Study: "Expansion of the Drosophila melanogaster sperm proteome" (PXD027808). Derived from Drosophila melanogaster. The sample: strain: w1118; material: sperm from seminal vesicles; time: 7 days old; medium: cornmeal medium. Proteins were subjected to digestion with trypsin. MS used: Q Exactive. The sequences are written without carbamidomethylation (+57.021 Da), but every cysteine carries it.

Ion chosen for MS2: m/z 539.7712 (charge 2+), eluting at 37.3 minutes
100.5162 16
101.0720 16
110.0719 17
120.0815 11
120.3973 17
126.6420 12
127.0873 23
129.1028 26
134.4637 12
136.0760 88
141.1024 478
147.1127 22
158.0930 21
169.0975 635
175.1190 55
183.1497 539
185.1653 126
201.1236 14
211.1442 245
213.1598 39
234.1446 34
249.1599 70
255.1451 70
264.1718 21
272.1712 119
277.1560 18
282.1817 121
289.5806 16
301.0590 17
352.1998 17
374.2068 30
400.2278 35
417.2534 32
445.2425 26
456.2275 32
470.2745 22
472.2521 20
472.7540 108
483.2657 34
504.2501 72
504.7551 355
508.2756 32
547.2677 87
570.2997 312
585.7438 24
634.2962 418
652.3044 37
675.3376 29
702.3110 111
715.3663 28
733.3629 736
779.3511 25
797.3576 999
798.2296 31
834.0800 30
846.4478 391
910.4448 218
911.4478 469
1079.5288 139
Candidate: APIYSM[+15.9949]QPR
ID confidence: confident, 99%
Also possible: none close
PTMs: oxidation on M6 | Explained intensity: 76% | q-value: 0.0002 | Protein: AT18965p (bs30h03.y1, Q9VCJ6) | Species: Drosophila melanogaster | Observed mass: 1077.528 Da | Order taken from the database: none
Peaks accounted for:
101.0720 → immonium Q
136.0760 → immonium Y
141.1024 → a2
158.0930 → y1-NH3
169.0975 → b2
175.1190 → y1
183.1497 → int. PI-CO
211.1442 → int. PI
249.1599 → int. IY-CO
255.1451 → y2-NH3
264.1718 → b3-H2O
272.1712 → y2
277.1560 → int. IY
282.1817 → b3
374.2068 → int. PIY
400.2278 → y3
445.2425 → b4
472.2521 → y8-CH4SO++
483.2657 → y4-CH4SO
504.2501 → y8++
547.2677 → y4
570.2997 → y5-CH4SO
634.2962 → y5
733.3629 → y6-CH4SO
779.3511 → y6-H2O
797.3576 → y6
846.4478 → y7-CH4SO
910.4448 → y7